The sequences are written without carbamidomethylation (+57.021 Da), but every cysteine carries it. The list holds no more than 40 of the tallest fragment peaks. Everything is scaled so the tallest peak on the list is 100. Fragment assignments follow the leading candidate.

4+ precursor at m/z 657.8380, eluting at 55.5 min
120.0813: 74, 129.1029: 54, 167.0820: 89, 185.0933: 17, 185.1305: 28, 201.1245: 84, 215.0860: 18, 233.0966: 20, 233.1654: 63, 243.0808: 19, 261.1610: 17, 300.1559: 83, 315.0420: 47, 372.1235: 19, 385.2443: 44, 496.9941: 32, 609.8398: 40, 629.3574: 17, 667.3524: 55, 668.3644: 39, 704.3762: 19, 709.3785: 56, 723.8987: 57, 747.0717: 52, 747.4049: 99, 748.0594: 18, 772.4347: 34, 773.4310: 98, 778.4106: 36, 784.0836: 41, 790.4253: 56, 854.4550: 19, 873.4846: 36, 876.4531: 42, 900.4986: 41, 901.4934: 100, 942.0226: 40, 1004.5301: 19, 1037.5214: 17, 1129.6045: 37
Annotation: 747.4049: y6; 876.4531: y7; 1004.5301: y8; 609.8398: y10++; 667.3524: y11++; 723.8987: y12++; 773.4310: y13++; 873.4846: y15++; 942.0226: y16++; 709.3785: y18+++; 747.0717: y19+++; 129.1029: y1-H2O; 243.0808: b2-H2O; 372.1235: b3-H2O; 233.0966: a2
Peptide: EMELNEHSLVIDTLKEVDETRK
Chance of being right: 0.99
Modifications: none | Mass error: +4.4 ppm | Share of listed intensity explained: 40% | Backbone bonds with an ion: 11 of 21 | Protein: Prefoldin subunit 2 (PFDN2, Q9UHV9)

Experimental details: Sample organism: Homo sapiens. Fragmentation | HCD.